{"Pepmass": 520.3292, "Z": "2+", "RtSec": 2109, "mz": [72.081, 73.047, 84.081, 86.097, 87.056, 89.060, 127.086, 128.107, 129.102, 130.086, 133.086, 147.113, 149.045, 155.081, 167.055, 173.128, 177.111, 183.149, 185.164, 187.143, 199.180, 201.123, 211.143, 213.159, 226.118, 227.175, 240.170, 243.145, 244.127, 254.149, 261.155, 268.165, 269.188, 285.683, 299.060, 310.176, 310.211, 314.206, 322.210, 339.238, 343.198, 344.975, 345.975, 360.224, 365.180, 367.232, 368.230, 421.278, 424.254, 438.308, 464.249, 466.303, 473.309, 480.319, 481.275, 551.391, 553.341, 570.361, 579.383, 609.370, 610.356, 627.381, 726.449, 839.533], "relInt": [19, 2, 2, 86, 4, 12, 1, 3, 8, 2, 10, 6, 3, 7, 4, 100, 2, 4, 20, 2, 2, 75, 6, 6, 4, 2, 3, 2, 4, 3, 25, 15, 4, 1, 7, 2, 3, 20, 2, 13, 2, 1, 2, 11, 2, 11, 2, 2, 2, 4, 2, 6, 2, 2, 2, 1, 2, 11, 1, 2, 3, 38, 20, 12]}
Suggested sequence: SLLVGPLVNK - secure
Modified residues: none | Chemical formula: C48H86N12O13 | Calculated mass: 1038.6437 Da | Error: +0.1 ppm | Explained intensity: 84% | Backbone bonds with an ion: 8 of 9 | Taxon: Homo sapiens | Measured neutral mass: 1038.644 Da | Order taken from the database: S1-L2
Annotation:
* 147.11 = y1
* 261.16 = y2
* 360.22 = y3
* 473.31 = y4
* 570.36 = y5
* 285.68 = y5++
* 627.38 = y6
* 726.45 = y7
* 839.53 = y8
* 201.12 = b2
* 314.21 = b3
* 129.10 = y1-H2O
* 130.09 = y1-NH3
* 243.15 = y2-H2O
* 244.13 = y2-NH3
* 343.20 = y3-NH3
* 610.36 = y6-NH3
* 173.13 = a2
* 127.09 = internal GP-CO
* 155.08 = internal GP
* 183.15 = internal PL-CO
* 185.16 = internal LV-CO
* 199.18 = internal LL-CO
* 211.14 = internal PL
* 213.16 = internal LV
* 227.18 = internal LL
* 254.15 = internal VGP
* 268.17 = internal GPL
* 310.21 = internal PLV
* 367.23 = internal LVGP
* 424.25 = internal PLVN
* 72.08 = imm(V)
* 84.08 = imm(K-NH3)
* 86.10 = imm(L/I)
* 87.06 = imm(N)

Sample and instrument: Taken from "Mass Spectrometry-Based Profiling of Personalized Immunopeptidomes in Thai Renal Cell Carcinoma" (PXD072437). Sample from Homo sapiens. Sample conditions: material: kidney tumour tissue; clinical group: renal cell carcinoma; extract: HLA class I immunopeptides (W6/32 immunoprecipitation); fraction: 4. Keep in mind that nobody digested this sample with a protease before measuring it. Instrument = Q Exactive HF.